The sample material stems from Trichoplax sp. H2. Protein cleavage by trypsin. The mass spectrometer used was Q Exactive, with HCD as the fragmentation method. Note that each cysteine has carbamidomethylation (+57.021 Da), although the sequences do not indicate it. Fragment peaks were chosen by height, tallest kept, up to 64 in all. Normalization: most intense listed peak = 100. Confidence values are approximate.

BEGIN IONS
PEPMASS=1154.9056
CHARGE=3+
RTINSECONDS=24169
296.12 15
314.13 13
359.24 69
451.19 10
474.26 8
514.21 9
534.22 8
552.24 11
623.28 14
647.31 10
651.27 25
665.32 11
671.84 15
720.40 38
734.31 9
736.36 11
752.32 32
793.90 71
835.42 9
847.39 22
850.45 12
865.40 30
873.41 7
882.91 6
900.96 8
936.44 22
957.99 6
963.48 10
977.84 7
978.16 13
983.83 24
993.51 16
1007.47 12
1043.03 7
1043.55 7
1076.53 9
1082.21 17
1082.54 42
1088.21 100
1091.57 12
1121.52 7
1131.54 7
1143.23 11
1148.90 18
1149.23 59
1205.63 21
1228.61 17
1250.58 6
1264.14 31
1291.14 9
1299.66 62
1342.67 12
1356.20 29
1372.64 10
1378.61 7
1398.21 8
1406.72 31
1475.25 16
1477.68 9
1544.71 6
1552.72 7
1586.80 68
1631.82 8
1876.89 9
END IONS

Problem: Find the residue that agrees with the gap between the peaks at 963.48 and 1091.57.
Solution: Subtraction gives 128.09, which matches the residue mass of lysine (K) (128.09).

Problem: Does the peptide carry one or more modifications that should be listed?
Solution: No reportable modification.

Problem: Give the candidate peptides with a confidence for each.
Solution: AEPSEHTIAANQEVANTLPFHNKQDFVDALR [99%]

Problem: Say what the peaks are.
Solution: 296.12 EPS-H2O internal; 314.13 EPS internal; 359.24 y3+; 451.19 PSEH internal; 474.26 y4+; 514.21 b5+; 552.24 PSEHT internal; 651.27 b6+; 665.32 PSEHTI internal; 671.84 y11++; 720.40 y6+; 734.31 b7-H2O+; 736.36 y12-H2O++; 752.32 b7+; 793.90 y13++; 835.42 y7+; 847.39 b8-H2O+; 850.45 y14++; 865.40 b8+; 873.41 b17-H2O++; 900.96 y15++; 936.44 b9+; 957.99 y16++; 963.48 y8+; 993.51 y17++; 1007.47 b10+; 1043.03 y18++; 1088.21 y29+++; 1091.57 y9+; 1121.52 b11+; 1148.90 precursor-H2O+++; 1149.23 precursor-NH3+++; 1205.63 y10+; 1228.61 y21++; 1264.14 y22++; 1291.14 y23-NH3++; 1299.66 y23++; 1342.67 y11+; 1356.20 y24++; 1378.61 b13+; 1398.21 y25-NH3++; 1406.72 y25++; 1475.25 y26++; 1477.68 b14+; 1552.72 b28++; 1586.80 y13+; 1631.82 y29++; 1876.89 b18+